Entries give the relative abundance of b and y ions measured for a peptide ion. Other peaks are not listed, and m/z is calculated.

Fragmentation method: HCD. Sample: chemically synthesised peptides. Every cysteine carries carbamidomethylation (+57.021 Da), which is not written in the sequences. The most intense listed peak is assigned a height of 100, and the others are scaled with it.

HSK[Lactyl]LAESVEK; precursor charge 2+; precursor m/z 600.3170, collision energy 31
BEGIN PEAKS
(147.11 100) (y1)
(225.10 72) (b2)
(276.16 50) (y2)
(305.17 3) (b5^2+)
(375.22 11) (y3)
(413.21 6) (b7^2+)
(425.21 13) (b3)
(462.26 23) (y4)
(527.26 1) (b9^2+)
(538.30 21) (b4)
(591.30 14) (y5)
(609.34 15) (b5)
(662.34 17) (y6)
(738.38 15) (b6)
(775.42 14) (y7)
(825.41 13) (b7)
(924.48 6) (b8)
(975.54 8) (y8)
(1053.52 5) (b9)
(1062.57 13) (y9)
END PEAKS

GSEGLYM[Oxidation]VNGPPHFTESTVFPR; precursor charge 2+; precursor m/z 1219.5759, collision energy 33
BEGIN PEAKS
(145.06 6) (b2)
(175.12 34) (y1)
(272.17 55) (y2)
(274.10 8) (b3)
(331.12 18) (b4)
(419.24 45) (y3)
(444.21 15) (b5)
(518.31 12) (y4)
(607.27 11) (b6)
(619.36 16) (y5)
(659.33 5) (y11^2+)
(706.39 49) (y6)
(707.86 36) (y12^2+)
(736.37 17) (y13^2+)
(754.31 6) (b7)
(793.39 10) (y14^2+)
(835.43 26) (y7)
(842.93 15) (y15^2+)
(853.38 7) (b8)
(916.44 5) (y16^2+)
(936.48 64) (y8)
(997.98 7) (y17^2+)
(1024.44 5) (b10)
(1054.52 4) (y18^2+)
(1083.55 65) (y9)
(1317.66 61) (y11)
(1355.60 3) (b13)
(1414.71 100) (y12)
(1471.73 92) (y13)
(1585.78 79) (y14)
(1684.84 33) (y15)
END PEAKS

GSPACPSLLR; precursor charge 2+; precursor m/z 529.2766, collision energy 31
BEGIN PEAKS
(145.06 9) (b2)
(175.12 30) (y1)
(242.11 11) (b3)
(288.20 15) (y2)
(293.19 2) (y5^2+)
(313.15 6) (b4)
(373.20 20) (y6^2+)
(401.29 1) (y3)
(457.25 88) (y8^2+)
(473.18 2) (b5)
(488.32 11) (y4)
(500.77 2) (y9^2+)
(585.37 100) (y5)
(745.40 62) (y6)
(770.35 1) (b8)
(816.44 36) (y7)
(913.49 18) (y8)
END PEAKS

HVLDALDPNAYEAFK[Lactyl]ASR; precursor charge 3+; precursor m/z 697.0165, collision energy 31
BEGIN PEAKS
(175.12 100) (y1)
(233.13 11) (b4^2+)
(237.13 28) (b2)
(262.15 80) (y2)
(325.19 18) (b6^2+)
(333.19 25) (y3)
(340.69 11) (y5^2+)
(350.22 7) (b3)
(431.23 1) (b8^2+)
(465.25 14) (b4)
(522.26 21) (y8^2+)
(523.77 14) (b10^2+)
(533.30 52) (y4)
(536.28 32) (b5)
(605.30 14) (b11^2+)
(614.80 8) (y10^2+)
(669.82 7) (b12^2+)
(680.37 98) (y5)
(705.34 2) (b13^2+)
(751.41 62) (y6)
(764.39 76) (b7)
(777.38 7) (y13^2+)
(861.45 10) (b8)
(880.45 71) (y7)
(1043.52 90) (y8)
(1046.53 27) (b10)
(1114.55 6) (y9)
(1209.59 6) (b11)
(1228.60 9) (y10)
END PEAKS

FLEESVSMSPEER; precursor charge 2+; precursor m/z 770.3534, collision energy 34
BEGIN PEAKS
(175.12 100) (y1)
(261.16 58) (b2)
(304.16 29) (y2)
(530.26 21) (y4)
(617.29 31) (y5)
(748.33 18) (y6)
(835.36 61) (y7)
(934.43 21) (y8)
(1021.46 22) (y9)
(1150.50 26) (y10)
(1279.55 29) (y11)
END PEAKS

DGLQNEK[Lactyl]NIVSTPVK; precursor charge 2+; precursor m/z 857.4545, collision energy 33
BEGIN PEAKS
(147.11 54) (y1)
(173.06 9) (b2)
(246.18 5) (y2)
(286.14 39) (b3)
(343.23 100) (y3)
(414.20 10) (b4)
(444.28 28) (y4)
(528.24 6) (b5)
(531.31 64) (y5)
(630.38 48) (y6)
(657.28 8) (b6)
(743.47 20) (y7)
(971.44 5) (b8)
(1057.63 60) (y9)
(1084.53 10) (b9)
(1186.67 36) (y10)
(1300.71 67) (y11)
(1428.77 9) (y12)
END PEAKS

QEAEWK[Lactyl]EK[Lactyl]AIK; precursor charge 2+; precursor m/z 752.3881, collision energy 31
BEGIN PEAKS
(147.11 100) (y1)
(258.11 58) (b2)
(260.20 31) (y2)
(329.15 38) (b3)
(331.23 31) (y3)
(430.76 5) (y6^2+)
(458.19 12) (b4)
(487.22 10) (b7^2+)
(523.80 12) (y7^2+)
(531.35 35) (y4)
(587.27 9) (b8^2+)
(622.79 7) (b9^2+)
(623.84 1) (y9^2+)
(660.39 50) (y5)
(679.34 4) (b10^2+)
(688.36 26) (y10^2+)
(860.51 63) (y6)
(973.43 9) (b7)
(1046.59 69) (y7)
(1173.54 1) (b8)
(1175.63 25) (y8)
(1244.58 6) (b9)
(1246.67 42) (y9)
(1357.66 1) (b10)
(1375.71 5) (y10)
END PEAKS

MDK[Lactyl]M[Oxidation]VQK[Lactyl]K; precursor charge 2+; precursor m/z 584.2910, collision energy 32
BEGIN PEAKS
(147.11 78) (y1)
(247.07 27) (b2)
(347.23 82) (y2)
(411.18 2) (b6^2+)
(447.19 100) (b3)
(461.26 58) (y6^2+)
(475.29 47) (y3)
(511.24 2) (b7^2+)
(518.77 19) (y7^2+)
(574.36 81) (y4)
(594.23 30) (b4)
(693.29 15) (b5)
(721.39 73) (y5)
(821.35 7) (b6)
(921.51 35) (y6)
(1021.47 8) (b7)
(1036.53 51) (y7)
END PEAKS